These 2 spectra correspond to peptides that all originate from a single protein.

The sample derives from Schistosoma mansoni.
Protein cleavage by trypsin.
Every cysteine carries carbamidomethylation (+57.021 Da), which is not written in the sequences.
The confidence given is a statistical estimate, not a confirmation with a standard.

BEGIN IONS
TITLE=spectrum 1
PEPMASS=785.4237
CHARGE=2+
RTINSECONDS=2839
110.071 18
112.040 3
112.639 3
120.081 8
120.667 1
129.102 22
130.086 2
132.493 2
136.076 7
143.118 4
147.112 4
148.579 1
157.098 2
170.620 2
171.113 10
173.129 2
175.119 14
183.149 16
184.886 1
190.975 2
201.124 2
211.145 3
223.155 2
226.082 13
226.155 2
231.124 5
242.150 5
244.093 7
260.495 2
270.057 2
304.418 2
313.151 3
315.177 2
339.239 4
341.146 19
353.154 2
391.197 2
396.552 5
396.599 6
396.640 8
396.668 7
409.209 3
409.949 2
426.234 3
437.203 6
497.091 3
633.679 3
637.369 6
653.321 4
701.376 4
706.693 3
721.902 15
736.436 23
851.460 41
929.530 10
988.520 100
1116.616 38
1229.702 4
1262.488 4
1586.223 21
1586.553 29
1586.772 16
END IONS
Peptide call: [Acetyl]-SNPIKHDVTFLTR (99%)
Interpreted peaks: 988.520: y8, 851.460: y7, 1116.616: y9, 736.436: y6, 341.146: b3, 110.071: immonium H, 183.149: internal PI-CO, 175.119: y1, 226.082: b2-H2O, 120.081: immonium F, 244.093: b2, 637.369: y5, 437.203: b4-NH3, 339.239: internal PIK, 1229.702: y10, 701.376: b6-H2O, 426.234: y7++, 313.151: a3, 211.145: internal PI, 201.124: internal VT, 173.129: internal VT-CO

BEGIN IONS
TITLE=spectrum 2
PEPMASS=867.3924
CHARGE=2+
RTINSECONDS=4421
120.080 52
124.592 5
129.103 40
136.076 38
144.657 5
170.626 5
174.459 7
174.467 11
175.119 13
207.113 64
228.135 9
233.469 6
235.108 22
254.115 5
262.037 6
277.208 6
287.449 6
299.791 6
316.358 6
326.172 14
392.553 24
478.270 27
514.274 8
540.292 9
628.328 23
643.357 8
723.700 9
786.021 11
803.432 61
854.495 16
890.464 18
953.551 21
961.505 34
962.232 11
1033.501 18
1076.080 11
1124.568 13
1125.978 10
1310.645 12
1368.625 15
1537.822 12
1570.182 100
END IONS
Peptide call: SFMDEYASPLDSLMK (99%)
Interpreted peaks: 207.113: a2, 803.432: y7, 120.080: immonium F, 129.103: y1-H2O, 136.076: immonium Y, 961.505: y9, 478.270: y4, 235.108: b2, 890.464: y8, 1368.625: y12, 326.172: internal PLD, 1124.568: y10

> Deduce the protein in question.
Mitochondrial intermembrane space import and assembly protein 40 (G4VA94).

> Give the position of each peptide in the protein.
SNPIKHDVTFLTR (2-14), SFMDEYASPLDSLMK (110-124).

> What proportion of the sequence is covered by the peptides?
In residues: 28 of 127, or 22%.